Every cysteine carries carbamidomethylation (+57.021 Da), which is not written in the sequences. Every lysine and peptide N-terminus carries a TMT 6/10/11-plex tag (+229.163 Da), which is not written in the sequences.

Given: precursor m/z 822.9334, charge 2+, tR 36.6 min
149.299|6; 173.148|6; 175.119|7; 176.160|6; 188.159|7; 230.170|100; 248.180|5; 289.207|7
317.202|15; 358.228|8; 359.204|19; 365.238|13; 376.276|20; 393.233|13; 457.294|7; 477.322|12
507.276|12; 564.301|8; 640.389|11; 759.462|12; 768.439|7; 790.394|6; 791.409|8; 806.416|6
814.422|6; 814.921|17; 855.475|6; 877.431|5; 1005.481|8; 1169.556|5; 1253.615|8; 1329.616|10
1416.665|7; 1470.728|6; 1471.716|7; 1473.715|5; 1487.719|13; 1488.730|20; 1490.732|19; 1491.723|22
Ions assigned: y1 +K (376.276), y2 +T (477.322), y3 +Y (640.389), y4 +Q (768.439), y5 +S (855.475), b1 +Y (393.233), b2 +N (507.276), b3 +G (564.301), b5 +PE (790.394), b6 +S (877.431), b7 +Q (1005.481), a1 (365.238), precursor-NH3++ (814.422), whole tag (230.170)
Top hit: YNGPESQYTK (0.99)
Modified residues: only the fixed ones | Monoisotopic mass: 1643.8561 Da | Matched intensity: 47% | Cleavages seen: 8 of 9

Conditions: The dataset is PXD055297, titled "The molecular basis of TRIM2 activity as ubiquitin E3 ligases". Species in the dataset: Homo sapiens and Mus musculus. The enzyme used for digestion was trypsin. Fragmentation mode: HCD.